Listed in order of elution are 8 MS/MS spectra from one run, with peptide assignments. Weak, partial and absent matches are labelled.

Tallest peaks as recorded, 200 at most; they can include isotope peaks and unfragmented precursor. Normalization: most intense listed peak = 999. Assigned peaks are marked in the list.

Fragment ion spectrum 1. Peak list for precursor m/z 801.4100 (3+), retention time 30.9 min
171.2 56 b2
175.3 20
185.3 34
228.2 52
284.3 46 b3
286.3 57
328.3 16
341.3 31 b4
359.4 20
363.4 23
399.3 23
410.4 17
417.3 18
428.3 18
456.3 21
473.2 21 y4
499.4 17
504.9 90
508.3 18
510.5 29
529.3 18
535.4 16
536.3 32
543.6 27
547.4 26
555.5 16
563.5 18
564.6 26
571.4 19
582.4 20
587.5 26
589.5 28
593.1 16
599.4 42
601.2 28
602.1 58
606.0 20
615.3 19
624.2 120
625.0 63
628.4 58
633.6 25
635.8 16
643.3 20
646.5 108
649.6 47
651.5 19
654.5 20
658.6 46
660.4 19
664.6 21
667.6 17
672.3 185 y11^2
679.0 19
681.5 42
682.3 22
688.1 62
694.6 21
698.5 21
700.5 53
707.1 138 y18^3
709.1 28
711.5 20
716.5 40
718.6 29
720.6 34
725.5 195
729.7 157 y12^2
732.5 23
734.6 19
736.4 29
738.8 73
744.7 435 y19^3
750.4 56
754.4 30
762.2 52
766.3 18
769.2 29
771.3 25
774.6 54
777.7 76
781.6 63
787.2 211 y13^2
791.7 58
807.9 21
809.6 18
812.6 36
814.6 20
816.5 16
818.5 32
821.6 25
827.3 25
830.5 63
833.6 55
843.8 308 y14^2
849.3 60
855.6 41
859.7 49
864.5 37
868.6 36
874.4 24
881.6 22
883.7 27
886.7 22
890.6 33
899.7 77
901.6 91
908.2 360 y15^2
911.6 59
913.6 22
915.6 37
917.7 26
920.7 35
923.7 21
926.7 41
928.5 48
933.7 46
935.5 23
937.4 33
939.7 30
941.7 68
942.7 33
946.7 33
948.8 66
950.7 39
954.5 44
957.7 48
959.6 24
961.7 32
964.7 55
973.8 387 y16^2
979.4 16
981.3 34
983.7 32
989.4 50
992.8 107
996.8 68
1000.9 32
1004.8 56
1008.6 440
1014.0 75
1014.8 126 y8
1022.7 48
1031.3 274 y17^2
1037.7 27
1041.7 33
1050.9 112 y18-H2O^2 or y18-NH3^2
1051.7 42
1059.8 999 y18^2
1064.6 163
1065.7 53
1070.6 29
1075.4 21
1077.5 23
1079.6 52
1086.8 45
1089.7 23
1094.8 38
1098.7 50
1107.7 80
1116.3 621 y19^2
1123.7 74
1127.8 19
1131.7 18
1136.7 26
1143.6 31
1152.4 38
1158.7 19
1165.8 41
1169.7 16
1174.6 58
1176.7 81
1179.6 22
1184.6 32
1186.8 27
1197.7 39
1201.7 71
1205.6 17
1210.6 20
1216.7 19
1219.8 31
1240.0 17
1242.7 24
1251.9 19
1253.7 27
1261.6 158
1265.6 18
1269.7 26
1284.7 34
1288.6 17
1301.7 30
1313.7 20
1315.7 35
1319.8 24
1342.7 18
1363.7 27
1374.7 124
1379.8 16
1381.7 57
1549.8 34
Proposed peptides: {"AVLGDMELDDTLNKRQEINAR isolated at M+1": "95%"}
Chemical formula: C99H169N31O36S; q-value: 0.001; Neutral mass: 2401.208 Da (M+1 peak)

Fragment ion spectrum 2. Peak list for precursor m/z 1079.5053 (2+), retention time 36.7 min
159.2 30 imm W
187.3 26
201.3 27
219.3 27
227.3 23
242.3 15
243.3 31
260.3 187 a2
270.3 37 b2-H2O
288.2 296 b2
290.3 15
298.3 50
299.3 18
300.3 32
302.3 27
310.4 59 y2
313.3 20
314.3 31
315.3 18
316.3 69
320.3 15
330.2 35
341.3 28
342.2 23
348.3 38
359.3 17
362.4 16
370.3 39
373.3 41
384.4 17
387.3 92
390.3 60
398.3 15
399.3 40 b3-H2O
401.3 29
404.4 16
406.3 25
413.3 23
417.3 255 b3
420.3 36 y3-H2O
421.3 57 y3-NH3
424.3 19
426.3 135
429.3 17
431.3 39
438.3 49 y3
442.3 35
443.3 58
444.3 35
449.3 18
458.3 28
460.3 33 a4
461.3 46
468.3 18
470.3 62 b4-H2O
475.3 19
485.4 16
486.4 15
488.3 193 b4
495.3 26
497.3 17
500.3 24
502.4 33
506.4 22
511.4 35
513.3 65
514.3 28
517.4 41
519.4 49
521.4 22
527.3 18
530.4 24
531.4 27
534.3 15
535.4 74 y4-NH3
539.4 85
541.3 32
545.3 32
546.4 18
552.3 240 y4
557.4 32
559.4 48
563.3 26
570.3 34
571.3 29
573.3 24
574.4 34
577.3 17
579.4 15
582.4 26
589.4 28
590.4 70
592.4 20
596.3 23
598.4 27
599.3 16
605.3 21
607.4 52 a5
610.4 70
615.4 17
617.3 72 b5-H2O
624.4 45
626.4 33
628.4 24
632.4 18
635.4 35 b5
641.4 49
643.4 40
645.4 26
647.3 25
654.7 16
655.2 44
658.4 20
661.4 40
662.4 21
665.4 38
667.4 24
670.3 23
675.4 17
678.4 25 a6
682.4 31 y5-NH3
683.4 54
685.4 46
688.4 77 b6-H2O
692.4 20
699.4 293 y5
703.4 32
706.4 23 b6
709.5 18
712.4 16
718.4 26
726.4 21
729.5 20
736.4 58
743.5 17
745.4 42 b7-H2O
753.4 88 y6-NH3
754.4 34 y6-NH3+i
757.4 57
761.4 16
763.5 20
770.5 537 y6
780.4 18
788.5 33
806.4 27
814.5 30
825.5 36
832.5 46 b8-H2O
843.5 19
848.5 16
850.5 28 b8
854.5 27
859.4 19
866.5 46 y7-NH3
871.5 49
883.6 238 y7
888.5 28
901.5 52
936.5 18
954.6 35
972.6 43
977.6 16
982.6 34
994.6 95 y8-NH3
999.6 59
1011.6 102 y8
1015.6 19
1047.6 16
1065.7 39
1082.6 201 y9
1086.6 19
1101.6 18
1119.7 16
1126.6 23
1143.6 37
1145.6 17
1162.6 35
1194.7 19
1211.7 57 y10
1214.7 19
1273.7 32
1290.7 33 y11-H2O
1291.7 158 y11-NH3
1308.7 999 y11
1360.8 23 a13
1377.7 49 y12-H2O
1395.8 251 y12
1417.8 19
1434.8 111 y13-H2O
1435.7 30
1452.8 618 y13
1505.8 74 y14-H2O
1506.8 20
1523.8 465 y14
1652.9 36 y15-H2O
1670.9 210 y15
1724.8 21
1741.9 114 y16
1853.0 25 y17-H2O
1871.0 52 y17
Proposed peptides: {"TWEAFAGSPEAQIAFNQYK": "90%"}
Chemical formula: C100H140N24O30; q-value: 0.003; Neutral mass: 2156.996 Da

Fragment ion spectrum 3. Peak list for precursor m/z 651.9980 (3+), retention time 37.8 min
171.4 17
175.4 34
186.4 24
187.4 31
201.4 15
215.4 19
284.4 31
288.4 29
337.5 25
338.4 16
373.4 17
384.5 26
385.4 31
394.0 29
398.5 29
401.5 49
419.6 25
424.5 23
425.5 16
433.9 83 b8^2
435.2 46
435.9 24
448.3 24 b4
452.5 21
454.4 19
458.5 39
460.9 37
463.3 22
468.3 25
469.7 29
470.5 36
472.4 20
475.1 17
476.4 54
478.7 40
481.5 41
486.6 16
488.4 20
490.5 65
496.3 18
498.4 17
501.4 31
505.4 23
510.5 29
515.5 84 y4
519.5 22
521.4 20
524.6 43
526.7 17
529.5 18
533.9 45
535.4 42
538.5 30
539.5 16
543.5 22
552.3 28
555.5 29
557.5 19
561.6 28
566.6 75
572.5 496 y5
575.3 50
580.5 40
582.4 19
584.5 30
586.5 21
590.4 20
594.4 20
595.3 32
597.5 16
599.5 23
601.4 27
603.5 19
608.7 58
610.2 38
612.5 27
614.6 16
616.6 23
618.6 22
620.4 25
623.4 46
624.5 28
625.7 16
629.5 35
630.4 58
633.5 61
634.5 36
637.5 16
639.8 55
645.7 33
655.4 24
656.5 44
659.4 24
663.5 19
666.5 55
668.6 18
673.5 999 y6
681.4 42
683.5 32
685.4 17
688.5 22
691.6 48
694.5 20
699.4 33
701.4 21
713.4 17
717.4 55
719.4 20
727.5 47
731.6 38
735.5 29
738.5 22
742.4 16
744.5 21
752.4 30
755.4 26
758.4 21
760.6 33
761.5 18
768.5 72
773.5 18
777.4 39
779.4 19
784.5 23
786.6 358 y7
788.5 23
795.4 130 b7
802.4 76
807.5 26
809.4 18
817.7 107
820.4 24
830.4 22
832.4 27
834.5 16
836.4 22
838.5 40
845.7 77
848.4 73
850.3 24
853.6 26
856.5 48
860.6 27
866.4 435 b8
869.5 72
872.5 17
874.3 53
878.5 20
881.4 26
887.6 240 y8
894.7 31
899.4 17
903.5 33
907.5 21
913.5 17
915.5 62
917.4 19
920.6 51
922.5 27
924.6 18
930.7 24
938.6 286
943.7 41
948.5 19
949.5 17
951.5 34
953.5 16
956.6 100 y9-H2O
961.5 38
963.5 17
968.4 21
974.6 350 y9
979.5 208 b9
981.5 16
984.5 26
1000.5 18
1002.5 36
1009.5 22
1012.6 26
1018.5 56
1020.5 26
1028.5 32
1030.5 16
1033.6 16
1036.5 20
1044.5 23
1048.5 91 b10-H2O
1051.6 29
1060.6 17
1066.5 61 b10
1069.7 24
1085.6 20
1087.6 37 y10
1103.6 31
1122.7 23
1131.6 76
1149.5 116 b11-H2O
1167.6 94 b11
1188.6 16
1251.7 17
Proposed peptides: {"GKDM(ox)SMEALSTLTGNLLR isolated at M+1": "65%", "GKDMSM(ox)EALSTLTGNLLR isolated at M+1": "30%"}
Neutral mass: 1952.972 Da (M+1 peak)

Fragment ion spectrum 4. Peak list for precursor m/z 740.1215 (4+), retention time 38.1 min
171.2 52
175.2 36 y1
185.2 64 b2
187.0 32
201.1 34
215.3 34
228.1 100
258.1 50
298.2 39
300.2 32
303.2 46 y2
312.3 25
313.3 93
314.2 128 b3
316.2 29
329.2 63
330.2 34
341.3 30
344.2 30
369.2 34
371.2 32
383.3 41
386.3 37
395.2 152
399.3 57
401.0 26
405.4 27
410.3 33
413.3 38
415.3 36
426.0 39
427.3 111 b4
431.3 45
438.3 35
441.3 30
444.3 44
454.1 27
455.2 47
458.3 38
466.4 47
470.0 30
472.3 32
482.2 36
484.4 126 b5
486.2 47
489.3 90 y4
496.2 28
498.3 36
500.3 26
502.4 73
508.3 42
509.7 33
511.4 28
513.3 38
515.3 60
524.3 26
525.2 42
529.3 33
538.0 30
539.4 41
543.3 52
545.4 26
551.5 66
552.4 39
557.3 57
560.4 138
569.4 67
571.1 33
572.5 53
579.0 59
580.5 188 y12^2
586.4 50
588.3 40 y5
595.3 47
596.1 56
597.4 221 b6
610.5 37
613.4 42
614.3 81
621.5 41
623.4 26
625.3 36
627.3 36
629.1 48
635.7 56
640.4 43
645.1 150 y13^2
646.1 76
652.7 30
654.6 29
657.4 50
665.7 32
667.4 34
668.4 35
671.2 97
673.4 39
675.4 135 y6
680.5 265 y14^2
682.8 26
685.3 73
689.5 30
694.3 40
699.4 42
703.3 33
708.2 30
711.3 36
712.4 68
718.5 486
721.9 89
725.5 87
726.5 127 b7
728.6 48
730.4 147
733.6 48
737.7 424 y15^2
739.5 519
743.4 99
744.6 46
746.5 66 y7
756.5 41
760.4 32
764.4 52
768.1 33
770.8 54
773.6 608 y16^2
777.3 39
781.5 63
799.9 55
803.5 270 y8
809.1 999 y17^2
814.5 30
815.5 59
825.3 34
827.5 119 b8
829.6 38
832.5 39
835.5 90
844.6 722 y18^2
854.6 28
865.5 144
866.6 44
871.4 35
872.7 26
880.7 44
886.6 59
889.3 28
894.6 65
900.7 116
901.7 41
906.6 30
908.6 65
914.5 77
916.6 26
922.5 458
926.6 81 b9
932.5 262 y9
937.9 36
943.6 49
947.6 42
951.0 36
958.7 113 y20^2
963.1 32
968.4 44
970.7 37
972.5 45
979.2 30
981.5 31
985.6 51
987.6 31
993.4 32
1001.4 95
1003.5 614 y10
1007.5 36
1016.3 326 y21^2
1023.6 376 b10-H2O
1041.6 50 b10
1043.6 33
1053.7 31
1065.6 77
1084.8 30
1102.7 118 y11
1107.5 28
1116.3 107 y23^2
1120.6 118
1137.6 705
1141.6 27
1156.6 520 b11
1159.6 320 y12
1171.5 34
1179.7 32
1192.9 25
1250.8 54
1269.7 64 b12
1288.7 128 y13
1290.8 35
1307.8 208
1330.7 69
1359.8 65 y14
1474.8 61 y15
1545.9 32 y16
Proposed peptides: {"LAEIGIETVDDLAAADAEGVAEGASVGEKR isolated at M+1": "99%"}
Chemical formula: C124H206N34O49; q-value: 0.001; Neutral mass: 2956.457 Da (M+1 peak)

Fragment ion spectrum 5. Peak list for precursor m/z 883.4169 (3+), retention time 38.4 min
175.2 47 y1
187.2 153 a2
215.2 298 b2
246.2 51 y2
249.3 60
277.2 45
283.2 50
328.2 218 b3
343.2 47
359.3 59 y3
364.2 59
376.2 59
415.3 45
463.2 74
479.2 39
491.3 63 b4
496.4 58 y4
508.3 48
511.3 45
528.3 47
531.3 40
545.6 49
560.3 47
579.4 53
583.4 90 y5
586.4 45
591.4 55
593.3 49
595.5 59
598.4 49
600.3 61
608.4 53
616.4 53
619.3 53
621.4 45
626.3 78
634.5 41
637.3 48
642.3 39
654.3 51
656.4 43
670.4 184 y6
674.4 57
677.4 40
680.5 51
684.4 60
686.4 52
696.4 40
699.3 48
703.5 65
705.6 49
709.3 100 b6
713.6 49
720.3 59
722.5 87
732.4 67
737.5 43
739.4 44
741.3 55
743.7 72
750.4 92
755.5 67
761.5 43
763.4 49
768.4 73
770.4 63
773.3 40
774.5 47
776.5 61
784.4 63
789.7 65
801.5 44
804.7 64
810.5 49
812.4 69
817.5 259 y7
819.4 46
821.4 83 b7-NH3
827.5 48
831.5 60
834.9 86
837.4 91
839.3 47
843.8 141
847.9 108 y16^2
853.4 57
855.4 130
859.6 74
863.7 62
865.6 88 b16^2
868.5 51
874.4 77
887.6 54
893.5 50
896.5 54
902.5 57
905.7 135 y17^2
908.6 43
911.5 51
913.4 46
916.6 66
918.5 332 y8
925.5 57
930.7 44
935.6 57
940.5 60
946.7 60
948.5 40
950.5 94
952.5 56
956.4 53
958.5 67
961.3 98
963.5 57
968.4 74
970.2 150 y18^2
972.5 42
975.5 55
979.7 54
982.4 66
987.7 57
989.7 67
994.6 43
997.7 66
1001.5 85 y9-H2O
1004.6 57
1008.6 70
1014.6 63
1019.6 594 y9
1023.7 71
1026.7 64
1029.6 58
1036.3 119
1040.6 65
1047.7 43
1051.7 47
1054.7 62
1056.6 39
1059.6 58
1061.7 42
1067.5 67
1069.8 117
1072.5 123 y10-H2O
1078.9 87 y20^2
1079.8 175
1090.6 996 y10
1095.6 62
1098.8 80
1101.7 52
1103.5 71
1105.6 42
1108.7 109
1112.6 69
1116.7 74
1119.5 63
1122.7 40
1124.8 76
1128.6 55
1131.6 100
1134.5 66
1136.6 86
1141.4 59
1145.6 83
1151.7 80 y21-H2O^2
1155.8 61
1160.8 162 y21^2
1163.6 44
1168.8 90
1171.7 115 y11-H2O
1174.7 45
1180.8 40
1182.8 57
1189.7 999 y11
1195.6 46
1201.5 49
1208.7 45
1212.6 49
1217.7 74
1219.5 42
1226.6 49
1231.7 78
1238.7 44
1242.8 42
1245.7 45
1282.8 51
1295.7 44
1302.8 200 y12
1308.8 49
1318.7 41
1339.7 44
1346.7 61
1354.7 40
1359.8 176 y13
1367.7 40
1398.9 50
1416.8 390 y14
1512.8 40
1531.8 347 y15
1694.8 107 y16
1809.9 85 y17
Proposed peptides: {"DVLYSMEDYDGGIVATTFSSHIAR isolated at M+1": "99%"}
Chemical formula: C116H175N29O40S; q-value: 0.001; Neutral mass: 2647.229 Da (M+1 peak)

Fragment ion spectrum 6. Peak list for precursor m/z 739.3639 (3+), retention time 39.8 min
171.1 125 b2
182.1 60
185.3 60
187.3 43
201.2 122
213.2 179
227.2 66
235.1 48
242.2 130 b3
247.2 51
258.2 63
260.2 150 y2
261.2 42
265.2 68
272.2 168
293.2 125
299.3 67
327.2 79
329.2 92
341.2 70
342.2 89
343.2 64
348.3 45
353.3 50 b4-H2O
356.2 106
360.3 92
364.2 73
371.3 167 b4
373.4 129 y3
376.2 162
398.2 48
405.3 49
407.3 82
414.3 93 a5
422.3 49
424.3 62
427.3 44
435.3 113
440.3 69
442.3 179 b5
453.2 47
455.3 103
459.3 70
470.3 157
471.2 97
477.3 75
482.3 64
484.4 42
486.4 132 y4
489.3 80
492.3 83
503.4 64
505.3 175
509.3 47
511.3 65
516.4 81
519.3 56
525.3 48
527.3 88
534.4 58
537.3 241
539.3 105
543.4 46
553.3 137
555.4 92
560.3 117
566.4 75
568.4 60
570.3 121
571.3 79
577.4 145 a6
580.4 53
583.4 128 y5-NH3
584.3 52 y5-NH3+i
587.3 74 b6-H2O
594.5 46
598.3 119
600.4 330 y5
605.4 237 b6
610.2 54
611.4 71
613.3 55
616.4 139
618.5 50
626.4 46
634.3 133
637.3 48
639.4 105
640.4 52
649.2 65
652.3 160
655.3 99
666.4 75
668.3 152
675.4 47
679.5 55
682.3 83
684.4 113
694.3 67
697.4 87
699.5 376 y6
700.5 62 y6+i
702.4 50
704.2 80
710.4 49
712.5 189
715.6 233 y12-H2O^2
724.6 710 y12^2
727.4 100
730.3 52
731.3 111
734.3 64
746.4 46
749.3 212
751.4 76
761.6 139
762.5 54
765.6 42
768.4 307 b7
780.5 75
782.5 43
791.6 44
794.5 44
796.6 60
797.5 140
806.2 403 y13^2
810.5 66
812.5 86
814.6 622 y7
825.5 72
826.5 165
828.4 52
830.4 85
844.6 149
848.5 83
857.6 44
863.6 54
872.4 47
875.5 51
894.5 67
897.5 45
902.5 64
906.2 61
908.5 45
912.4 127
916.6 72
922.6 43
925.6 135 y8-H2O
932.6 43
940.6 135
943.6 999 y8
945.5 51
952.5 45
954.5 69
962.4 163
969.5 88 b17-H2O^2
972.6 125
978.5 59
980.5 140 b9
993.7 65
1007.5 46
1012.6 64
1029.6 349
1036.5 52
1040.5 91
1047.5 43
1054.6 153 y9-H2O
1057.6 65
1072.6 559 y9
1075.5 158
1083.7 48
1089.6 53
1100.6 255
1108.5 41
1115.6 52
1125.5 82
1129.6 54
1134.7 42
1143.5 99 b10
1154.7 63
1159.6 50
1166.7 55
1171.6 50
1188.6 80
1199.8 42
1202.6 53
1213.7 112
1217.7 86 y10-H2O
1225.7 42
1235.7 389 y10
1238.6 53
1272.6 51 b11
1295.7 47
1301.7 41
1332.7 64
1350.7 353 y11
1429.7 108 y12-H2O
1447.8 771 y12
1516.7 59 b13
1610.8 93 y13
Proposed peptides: {"GIAEAYYPDYEEDVNLLLK isolated at M+1": "99%"}
Chemical formula: C102H151N21O34; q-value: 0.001; Neutral mass: 2215.070 Da (M+1 peak)

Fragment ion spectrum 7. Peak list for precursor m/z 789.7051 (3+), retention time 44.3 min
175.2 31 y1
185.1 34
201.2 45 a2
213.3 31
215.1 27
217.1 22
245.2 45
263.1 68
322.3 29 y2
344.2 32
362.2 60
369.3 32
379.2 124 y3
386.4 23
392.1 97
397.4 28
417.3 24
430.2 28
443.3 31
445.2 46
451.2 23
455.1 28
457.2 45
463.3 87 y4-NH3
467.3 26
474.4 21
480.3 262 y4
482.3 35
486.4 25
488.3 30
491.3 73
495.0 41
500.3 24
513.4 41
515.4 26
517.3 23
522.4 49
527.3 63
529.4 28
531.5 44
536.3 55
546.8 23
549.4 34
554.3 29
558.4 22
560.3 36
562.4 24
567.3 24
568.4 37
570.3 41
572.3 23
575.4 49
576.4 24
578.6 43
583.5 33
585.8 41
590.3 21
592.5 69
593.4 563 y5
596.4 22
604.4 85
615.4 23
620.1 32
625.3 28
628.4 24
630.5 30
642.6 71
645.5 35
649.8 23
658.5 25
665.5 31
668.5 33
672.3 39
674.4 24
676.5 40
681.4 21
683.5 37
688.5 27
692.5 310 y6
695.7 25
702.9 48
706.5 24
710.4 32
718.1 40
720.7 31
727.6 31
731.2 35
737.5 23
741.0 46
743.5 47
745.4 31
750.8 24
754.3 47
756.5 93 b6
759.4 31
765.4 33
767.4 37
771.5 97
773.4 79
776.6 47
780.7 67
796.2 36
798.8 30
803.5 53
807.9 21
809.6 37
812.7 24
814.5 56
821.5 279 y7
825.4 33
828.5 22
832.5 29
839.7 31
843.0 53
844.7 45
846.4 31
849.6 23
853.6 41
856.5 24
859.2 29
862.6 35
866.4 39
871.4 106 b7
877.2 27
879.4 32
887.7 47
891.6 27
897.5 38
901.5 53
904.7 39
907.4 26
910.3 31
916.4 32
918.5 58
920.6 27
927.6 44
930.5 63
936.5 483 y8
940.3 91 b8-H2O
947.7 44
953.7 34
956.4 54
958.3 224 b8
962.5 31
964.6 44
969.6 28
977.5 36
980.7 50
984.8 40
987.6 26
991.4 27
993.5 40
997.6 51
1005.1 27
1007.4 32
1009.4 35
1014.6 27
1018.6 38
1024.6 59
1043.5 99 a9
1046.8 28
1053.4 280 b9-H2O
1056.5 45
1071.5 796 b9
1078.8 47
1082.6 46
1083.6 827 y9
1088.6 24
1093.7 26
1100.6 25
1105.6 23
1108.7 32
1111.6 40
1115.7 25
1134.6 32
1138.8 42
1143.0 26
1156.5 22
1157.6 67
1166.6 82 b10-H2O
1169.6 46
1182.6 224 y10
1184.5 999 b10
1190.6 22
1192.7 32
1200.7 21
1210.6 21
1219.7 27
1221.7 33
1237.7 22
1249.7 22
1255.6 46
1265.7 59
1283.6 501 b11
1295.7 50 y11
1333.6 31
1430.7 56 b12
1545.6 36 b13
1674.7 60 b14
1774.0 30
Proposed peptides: {"DLC(cam)DDHDSLLVFDEVITGFR isolated at M+1": "99%"}
Chemical formula: C103H156N26O36S; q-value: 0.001; Neutral mass: 2366.093 Da (M+1 peak)

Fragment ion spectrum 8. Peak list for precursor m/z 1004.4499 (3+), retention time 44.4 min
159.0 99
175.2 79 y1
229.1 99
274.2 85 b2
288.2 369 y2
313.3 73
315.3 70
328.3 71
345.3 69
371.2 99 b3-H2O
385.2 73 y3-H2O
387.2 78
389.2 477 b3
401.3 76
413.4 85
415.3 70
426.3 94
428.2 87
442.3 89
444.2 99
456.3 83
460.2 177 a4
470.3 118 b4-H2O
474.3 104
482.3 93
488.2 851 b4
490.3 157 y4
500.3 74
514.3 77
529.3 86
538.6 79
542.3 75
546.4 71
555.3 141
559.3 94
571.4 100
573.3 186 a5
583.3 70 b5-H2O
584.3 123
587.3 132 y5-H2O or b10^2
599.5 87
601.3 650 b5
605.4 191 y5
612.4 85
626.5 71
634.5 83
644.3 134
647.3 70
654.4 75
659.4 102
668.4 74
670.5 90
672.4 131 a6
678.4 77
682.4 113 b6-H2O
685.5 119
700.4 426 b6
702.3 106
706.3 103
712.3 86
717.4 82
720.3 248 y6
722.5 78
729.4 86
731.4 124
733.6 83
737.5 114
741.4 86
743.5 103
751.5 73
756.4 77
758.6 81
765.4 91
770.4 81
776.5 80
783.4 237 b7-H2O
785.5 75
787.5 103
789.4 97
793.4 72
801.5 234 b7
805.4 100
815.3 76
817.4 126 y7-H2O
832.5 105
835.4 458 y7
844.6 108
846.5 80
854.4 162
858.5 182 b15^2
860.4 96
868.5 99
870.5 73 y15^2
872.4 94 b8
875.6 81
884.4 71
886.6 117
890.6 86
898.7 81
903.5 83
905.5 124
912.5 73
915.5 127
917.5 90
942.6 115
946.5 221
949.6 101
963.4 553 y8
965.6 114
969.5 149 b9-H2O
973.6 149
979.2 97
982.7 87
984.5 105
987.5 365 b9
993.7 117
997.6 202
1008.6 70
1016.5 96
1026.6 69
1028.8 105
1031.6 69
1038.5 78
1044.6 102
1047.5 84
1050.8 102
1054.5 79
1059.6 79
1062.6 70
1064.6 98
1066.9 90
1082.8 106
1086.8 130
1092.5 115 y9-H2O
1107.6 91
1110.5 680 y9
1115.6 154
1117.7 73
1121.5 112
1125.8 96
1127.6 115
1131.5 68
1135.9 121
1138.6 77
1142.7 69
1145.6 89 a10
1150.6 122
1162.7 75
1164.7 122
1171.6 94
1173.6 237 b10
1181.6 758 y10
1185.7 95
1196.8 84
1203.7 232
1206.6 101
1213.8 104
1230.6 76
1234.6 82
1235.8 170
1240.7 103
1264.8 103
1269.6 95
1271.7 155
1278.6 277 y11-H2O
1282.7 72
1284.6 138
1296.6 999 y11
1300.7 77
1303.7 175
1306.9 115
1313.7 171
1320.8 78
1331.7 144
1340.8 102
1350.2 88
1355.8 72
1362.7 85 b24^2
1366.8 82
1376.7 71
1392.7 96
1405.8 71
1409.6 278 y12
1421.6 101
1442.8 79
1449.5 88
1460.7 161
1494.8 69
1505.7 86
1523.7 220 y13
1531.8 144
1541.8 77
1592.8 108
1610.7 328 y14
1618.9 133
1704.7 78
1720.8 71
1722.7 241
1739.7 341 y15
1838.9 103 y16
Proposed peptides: {"(cam)-TDDVLVTADWVESNLDAFQDDDSDLR": "45%", "TD(cam)DVLVTADWVESNLDAFQDDDSDLR": "15%", "TDD(cam)VLVTADWVESNLDAFQDDDSDLR": "15%", "something unlisted": "25%"}
Neutral mass: 3010.328 Da

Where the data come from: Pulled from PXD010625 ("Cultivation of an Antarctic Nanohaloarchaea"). Recorded for this sample: run type: fraction series; organism: Candidatus Nanohaloarchaeum antarcticus with Halorubrum lacusprofundi (enrichment co-culture); material: cells (whole cell protein extract); extract: SDS-PAGE gel slice, in-gel trypsin digest; fraction: gel slice below 52 kDa. Proteins were digested with trypsin. The spectra were recorded on Orbitrap Fusion Lumos. Low-resolution MS/MS; allow 0.5 m/z on fragment masses.